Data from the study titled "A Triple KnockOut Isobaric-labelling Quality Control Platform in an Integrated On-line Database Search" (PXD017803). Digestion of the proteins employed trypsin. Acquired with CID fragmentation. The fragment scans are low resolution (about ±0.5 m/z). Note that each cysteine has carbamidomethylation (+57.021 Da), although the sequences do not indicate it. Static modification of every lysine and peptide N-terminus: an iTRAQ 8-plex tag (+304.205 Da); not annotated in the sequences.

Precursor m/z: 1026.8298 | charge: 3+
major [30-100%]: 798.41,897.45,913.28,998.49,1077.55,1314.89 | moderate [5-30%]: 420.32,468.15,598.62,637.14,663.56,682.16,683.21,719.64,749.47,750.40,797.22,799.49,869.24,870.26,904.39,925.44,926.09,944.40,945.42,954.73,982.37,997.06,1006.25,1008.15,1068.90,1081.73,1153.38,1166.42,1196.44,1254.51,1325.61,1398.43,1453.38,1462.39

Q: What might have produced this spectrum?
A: DTEFFHDELQNGSTLDCQWK (0.99)

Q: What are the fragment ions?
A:
* 913.28 = b(13) 2+
* 1077.55 = b(16) 2+
* 1314.89 = b(19) 2+
* 663.56 = b(8) 2+
* 925.44 = y(4)
* 869.24 = b(12) 2+
* 420.32 = b(1)
* 598.62 = b(7) 2+
* 1254.51 = y(7)
* 1153.38 = y(6)
* 944.40 = b(5)
* 637.14 = y(2)
* 797.22 = b(4)
* 719.64 = b(9) 2+
* 1398.43 = y(9)
* 1325.61 = b(8)
* 1196.44 = b(7)